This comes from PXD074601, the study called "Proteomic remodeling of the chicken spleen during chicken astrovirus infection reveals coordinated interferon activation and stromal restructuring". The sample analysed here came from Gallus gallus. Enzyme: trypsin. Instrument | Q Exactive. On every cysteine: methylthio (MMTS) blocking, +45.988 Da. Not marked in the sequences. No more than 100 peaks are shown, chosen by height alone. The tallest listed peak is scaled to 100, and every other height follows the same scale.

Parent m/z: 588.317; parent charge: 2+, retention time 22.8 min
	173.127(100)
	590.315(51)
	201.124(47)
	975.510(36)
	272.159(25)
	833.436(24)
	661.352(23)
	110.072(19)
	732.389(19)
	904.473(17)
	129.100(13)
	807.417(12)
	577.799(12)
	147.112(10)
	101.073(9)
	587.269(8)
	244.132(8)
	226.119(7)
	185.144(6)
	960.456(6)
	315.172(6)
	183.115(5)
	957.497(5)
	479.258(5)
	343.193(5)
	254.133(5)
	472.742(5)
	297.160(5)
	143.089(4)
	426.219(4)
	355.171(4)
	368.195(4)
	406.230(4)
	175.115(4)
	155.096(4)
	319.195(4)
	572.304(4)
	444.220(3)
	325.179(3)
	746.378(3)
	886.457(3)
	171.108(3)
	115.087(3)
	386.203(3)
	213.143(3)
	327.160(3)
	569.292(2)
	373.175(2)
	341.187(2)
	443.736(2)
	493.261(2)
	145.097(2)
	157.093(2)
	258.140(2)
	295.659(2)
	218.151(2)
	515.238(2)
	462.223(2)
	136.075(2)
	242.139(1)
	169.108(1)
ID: TVAATAAPSSTAK
Match probability: 0.99
Modifications: none; Molecular formula: C49H86N14O19; Calculated mass: 1174.6194 Da; From protein: Brain acid soluble protein 1 homolog (BASP1, P23614); Protein positions: 203-215; Protein's organism: Gallus gallus
Fragment assignments:
y1: 147.112
y2: 218.151
y3: 319.195
y4: 406.230
y5: 493.261
y6: 590.315
y6(2+): 295.659
y7: 661.352
y8: 732.389
y9: 833.436
y10: 904.473
y11: 975.510
b2: 201.124
b3: 272.159
b4: 343.193
y6-H2O: 572.304
y10-H2O: 886.457
y10-H2O(2+): 443.736
y11-H2O: 957.497
y11-H2O(2+): 479.258
b2-H2O: 183.115
a2: 173.127